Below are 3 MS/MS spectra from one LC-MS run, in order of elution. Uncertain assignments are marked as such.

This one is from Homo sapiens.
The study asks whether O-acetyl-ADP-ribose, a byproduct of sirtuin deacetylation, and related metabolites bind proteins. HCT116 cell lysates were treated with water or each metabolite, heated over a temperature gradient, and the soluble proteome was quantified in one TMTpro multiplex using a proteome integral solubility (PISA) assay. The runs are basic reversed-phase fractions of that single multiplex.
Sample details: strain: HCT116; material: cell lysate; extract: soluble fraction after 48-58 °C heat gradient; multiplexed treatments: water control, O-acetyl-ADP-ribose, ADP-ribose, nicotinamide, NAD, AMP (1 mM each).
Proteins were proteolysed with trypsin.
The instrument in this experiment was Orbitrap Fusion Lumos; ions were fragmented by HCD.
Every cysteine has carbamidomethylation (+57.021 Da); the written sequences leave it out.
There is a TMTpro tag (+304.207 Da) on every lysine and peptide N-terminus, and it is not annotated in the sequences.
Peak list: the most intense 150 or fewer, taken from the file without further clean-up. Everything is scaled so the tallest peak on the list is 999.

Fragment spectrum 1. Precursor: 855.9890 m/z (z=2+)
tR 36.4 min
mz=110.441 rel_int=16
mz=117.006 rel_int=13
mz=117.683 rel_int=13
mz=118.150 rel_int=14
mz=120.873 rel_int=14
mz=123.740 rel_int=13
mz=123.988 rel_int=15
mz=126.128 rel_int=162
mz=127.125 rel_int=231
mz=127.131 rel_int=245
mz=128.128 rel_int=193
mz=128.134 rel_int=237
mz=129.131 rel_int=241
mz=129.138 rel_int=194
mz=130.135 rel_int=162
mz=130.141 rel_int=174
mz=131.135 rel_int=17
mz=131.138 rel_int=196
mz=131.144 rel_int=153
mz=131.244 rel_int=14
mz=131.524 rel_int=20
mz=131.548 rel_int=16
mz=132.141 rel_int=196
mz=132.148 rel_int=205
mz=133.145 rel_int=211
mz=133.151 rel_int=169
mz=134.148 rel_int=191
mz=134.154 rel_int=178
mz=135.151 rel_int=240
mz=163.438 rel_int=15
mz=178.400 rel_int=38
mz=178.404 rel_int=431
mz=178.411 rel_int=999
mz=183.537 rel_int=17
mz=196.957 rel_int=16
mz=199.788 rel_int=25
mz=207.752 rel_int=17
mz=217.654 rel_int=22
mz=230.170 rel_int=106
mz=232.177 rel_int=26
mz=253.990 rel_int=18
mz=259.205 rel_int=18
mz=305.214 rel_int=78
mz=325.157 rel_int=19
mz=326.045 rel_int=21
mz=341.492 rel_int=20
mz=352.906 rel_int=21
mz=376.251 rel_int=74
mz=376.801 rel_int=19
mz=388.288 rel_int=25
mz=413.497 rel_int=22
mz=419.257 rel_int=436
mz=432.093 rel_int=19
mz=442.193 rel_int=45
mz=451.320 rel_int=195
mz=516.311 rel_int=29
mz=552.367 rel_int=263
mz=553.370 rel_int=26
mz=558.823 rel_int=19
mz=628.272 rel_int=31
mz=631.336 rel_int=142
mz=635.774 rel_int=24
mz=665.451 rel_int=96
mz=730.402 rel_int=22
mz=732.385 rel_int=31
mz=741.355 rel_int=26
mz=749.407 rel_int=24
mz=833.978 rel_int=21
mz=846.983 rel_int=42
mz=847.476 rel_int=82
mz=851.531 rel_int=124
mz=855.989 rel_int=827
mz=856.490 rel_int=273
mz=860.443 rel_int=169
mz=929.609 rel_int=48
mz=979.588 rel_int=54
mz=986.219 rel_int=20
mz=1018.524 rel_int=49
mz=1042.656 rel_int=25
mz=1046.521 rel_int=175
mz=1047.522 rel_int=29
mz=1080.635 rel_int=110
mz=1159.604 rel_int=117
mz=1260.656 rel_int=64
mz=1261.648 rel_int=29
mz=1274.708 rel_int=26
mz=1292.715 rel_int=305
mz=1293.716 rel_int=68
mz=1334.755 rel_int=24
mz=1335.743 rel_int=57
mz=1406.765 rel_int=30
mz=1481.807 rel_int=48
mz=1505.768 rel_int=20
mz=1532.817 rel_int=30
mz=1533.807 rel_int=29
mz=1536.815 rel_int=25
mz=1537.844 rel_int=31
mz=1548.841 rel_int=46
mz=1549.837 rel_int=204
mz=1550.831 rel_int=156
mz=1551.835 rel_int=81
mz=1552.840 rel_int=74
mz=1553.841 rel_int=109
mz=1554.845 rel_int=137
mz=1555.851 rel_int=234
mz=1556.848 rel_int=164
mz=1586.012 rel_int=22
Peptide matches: {"NPDTQWITK": "almost certain, 99%"}
Neutral mass: 1709.963 Da
Peak annotations: tag reporter at 126.128, tag reporter at 127.125, tag reporter at 127.131, tag reporter at 128.128, tag reporter at 128.134, tag reporter at 129.131, tag reporter at 129.138, tag reporter at 130.135, tag reporter at 130.141, tag reporter at 131.135, tag reporter at 131.138, tag reporter at 131.144, tag reporter at 132.141, tag reporter at 132.148, tag reporter at 133.145, tag reporter at 133.151, tag reporter at 134.148, tag reporter at 134.154, tag reporter at 135.151, tag ion at 305.214, b1+ at 419.257, int. PDTQ at 442.193, y1+ at 451.320, b2+ at 516.311, y2+ at 552.367, y2+ M+1 at 553.370, int. PDTQW at 628.272, b3+ at 631.336, y3+ at 665.451, b4+ at 732.385, int. PDTQWI at 741.355, precursor-H2O++ at 846.983, precursor-NH3++ at 847.476, y4+ at 851.531, precursor++ at 855.989, precursor++ M+1 at 856.490, b5+ at 860.443, y5+ at 979.588, a6+ at 1018.524, b6+ at 1046.521, b6+ M+1 at 1047.522, y6+ at 1080.635, b7+ at 1159.604, b8+ at 1260.656, y8-H2O+ at 1274.708, y8+ at 1292.715, y8+ M+1 at 1293.716

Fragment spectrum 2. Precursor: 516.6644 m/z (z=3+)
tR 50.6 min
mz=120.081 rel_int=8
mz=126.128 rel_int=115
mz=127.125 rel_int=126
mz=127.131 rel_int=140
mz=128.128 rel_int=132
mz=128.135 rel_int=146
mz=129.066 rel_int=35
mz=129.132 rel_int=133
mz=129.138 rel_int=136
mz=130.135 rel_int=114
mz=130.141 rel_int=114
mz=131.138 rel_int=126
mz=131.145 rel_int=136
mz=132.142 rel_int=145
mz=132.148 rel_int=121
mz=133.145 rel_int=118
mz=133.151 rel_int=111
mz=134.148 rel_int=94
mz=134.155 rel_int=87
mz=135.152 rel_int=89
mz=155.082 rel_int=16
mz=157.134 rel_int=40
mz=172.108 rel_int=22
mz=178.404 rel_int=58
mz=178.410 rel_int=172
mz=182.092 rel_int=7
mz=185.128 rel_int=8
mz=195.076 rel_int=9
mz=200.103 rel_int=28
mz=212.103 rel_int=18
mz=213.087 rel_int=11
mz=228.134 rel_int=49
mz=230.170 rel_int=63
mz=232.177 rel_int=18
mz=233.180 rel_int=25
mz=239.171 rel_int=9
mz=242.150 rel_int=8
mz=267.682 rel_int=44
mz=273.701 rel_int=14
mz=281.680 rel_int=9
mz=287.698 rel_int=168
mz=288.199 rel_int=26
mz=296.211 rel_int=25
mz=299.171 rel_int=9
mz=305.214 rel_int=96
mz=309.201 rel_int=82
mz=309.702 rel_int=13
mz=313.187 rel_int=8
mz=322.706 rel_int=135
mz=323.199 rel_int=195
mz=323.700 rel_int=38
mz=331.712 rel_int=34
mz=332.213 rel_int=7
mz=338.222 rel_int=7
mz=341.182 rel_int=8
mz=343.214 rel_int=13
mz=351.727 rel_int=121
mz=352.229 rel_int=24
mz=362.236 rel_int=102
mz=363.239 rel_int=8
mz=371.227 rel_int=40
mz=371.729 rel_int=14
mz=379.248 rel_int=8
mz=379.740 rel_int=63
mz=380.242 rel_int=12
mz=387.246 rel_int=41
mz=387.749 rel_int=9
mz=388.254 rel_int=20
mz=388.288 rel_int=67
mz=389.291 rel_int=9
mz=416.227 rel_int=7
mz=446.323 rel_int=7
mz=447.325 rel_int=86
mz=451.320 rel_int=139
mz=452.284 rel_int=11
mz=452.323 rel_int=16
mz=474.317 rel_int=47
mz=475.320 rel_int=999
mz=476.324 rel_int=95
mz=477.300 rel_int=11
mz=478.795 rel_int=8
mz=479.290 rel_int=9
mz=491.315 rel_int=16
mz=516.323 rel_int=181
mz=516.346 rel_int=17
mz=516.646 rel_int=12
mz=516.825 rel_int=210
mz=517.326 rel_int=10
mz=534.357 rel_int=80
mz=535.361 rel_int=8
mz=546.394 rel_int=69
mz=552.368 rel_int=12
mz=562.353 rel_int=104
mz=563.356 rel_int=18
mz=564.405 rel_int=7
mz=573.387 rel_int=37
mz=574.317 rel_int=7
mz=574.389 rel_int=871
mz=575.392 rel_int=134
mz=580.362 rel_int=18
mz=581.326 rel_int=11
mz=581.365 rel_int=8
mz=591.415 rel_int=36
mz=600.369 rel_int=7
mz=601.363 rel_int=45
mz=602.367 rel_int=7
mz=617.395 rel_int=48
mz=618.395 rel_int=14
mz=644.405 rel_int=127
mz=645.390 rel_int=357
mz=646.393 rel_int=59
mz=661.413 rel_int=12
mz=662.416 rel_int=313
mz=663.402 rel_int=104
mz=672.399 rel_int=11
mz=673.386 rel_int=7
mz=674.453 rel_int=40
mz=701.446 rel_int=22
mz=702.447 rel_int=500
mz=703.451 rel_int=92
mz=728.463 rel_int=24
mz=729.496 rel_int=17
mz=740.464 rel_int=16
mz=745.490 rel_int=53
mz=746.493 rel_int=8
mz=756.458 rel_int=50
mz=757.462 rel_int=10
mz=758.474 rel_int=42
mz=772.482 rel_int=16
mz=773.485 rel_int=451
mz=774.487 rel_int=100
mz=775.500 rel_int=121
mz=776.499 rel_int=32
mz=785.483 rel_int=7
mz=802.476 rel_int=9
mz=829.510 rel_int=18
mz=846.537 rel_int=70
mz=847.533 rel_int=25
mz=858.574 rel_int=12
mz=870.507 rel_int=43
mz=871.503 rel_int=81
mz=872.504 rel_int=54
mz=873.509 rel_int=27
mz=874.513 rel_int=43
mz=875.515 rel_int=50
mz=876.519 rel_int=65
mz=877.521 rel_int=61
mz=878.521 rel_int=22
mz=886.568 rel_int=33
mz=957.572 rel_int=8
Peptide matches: {"GLVQALQT[Dehydrated]K": "highly likely, 85%", "something unlisted": "less likely, 15%"}
Neutral mass: 1546.971 Da
Peak annotations: tag reporter at 126.128, tag reporter at 127.125, tag reporter at 127.131, tag reporter at 128.128, tag reporter at 128.135, tag reporter at 129.132, tag reporter at 129.138, tag reporter at 130.135, tag reporter at 130.141, tag reporter at 131.138, tag reporter at 131.145, tag reporter at 132.142, tag reporter at 132.148, tag reporter at 133.145, tag reporter at 133.151, tag reporter at 134.148, tag reporter at 134.155, tag reporter at 135.152, int. AL-CO at 157.134, int. QA-CO at 172.108, int. AL at 185.128, int. QA at 200.103, int. QT[Dehydrated] at 212.103, int. VQ at 228.134, int. LQ at 242.150, y2++ at 267.682, int. VQA at 299.171, tag ion at 305.214, int. QAL at 313.187, y3-H2O++ at 322.706, y3-NH3++ at 323.199, y3-NH3++ M+1 at 323.700, y3++ at 331.712, y3++ M+1 at 332.213, b1+ at 362.236, b1+ M+1 at 363.239, y4-H2O++ at 379.248, y4-NH3++ at 379.740, y4-NH3++ M+1 at 380.242, a2+ at 447.325, y1+ at 451.320, y1+ M+1 at 452.323, b2+ at 475.320, b2+ M+1 at 476.324, y6-H2O++ at 478.795, y6-NH3++ at 479.290, y2-H2O+ at 516.346, y2+ at 534.357, y2+ M+1 at 535.361, a3+ at 546.394, b3+ at 574.389, b3+ M+1 at 575.392, y3-H2O+ at 644.405, y3-NH3+ at 645.390, y3-NH3+ M+1 at 646.393, y3+ at 662.416, a4+ at 674.453, b4+ at 702.447, b4+ M+1 at 703.451, a5+ at 745.490, a5+ M+1 at 746.493, b5-NH3+ at 756.458, b5-NH3+ M+1 at 757.462, y4-NH3+ at 758.474, b5+ at 773.485, precursor++ at 774.487, y4+ at 775.500, y4+ M+1 at 776.499, y5-NH3+ at 829.510, y5+ at 846.537, y5+ M+1 at 847.533, a6+ at 858.574, b6+ at 886.568, y6-NH3+ at 957.572

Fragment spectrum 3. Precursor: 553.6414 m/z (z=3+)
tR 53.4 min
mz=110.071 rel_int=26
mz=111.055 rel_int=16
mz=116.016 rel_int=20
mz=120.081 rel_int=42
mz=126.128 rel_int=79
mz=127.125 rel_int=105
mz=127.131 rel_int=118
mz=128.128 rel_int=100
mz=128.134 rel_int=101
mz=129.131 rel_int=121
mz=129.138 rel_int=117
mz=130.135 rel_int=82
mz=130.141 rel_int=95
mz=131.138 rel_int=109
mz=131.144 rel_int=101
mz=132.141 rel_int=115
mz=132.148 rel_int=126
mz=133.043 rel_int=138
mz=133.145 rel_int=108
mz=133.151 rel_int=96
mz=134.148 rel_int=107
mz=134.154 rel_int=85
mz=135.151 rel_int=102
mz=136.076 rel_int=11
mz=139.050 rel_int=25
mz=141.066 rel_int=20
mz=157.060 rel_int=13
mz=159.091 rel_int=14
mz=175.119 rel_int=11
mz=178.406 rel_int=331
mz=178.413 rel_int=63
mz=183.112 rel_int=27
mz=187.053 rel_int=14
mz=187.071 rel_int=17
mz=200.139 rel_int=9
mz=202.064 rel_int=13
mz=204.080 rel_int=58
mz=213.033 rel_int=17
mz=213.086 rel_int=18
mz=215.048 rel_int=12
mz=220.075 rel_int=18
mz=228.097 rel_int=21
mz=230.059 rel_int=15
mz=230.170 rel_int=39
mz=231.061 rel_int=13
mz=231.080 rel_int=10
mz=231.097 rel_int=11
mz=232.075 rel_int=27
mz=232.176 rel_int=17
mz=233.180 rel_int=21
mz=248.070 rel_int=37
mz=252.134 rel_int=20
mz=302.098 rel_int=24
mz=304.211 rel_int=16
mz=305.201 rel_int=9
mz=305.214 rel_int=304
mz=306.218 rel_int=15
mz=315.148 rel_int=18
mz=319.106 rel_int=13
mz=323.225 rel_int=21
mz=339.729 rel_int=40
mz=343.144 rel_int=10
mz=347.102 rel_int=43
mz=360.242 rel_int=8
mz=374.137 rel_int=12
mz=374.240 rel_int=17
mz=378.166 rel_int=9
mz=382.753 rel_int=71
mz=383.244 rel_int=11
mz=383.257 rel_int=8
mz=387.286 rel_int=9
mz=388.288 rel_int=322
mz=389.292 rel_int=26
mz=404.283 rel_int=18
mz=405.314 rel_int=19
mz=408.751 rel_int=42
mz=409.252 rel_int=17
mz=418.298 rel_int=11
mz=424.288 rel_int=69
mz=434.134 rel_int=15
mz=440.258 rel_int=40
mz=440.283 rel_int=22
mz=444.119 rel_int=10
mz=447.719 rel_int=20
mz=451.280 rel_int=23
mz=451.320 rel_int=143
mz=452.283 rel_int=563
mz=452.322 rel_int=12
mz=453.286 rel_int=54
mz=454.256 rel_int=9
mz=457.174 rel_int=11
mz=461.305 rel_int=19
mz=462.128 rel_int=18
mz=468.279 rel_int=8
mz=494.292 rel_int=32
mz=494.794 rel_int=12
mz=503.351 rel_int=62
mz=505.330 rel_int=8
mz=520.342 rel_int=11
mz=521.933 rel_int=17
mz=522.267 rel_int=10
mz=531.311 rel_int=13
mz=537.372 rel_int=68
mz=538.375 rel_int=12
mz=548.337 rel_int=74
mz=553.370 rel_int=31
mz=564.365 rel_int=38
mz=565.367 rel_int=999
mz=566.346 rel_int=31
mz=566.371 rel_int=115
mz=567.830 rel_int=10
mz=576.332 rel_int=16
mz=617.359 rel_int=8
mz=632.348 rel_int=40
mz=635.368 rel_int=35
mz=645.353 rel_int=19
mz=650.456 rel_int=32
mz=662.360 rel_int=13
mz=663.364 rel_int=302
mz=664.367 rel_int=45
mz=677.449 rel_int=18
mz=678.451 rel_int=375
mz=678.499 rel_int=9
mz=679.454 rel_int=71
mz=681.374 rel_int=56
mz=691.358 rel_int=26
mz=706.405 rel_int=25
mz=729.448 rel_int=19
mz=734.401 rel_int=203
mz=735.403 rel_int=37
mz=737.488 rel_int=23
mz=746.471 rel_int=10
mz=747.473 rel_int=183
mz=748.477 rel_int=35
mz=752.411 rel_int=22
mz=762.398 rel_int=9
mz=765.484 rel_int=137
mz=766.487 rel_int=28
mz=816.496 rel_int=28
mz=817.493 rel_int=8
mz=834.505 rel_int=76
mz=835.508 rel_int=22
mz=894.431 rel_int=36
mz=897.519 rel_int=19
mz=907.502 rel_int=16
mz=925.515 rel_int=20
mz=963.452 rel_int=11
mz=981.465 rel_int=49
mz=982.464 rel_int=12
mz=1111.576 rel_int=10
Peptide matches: {"FILSCADD[Dehydrated]K": "more likely than not, 80%", "FILSCAD[Dehydrated]DK": "less likely, 5%"}
Too few site-determining ions to place the modification firmly.
Neutral mass: 1657.902 Da
Peak annotations, assuming the first: F immonium at 120.081, tag reporter at 126.128, tag reporter at 127.125, tag reporter at 127.131, tag reporter at 128.128, tag reporter at 128.134, tag reporter at 129.131, tag reporter at 129.138, tag reporter at 130.135, tag reporter at 130.141, tag reporter at 131.138, tag reporter at 131.144, tag reporter at 132.141, tag reporter at 132.148, C(cam) immonium at 133.043, tag reporter at 133.145, tag reporter at 133.151, tag reporter at 134.148, tag reporter at 134.154, tag reporter at 135.151, int. AD at 187.071, int. CA-CO at 204.080, int. SC-CO at 220.075, int. SC-H2O at 230.059, int. CA at 232.075, int. SC at 248.070, tag ion at 305.214, tag ion M+1 at 306.218, int. SCA at 319.106, int. CAD at 347.102, a1+ at 424.288, int. SCAD at 434.134, int. CADD[Dehydrated] at 444.119, y5++ at 447.719, y1+ at 451.320, b1+ at 452.283, y1+ M+1 at 452.322, b1+ M+1 at 453.286, y2-NH3+ at 531.311, a2+ at 537.372, a2+ M+1 at 538.375, y2+ at 548.337, b2+ at 565.367, b2+ M+1 at 566.371, y3-H2O+ at 645.353, a3+ at 650.456, y3+ at 663.364, y3+ M+1 at 664.367, b3+ at 678.451, b3+ M+1 at 679.454, y4+ at 734.401, y4+ M+1 at 735.403, a4+ at 737.488, b4-H2O+ at 747.473, b4-H2O+ M+1 at 748.477, b4+ at 765.484, b4+ M+1 at 766.487, y5+ at 894.431, a5+ at 897.519, b5-H2O+ at 907.502, b5+ at 925.515, y6-H2O+ at 963.452, y6+ at 981.465, y6+ M+1 at 982.464, b7+ at 1111.576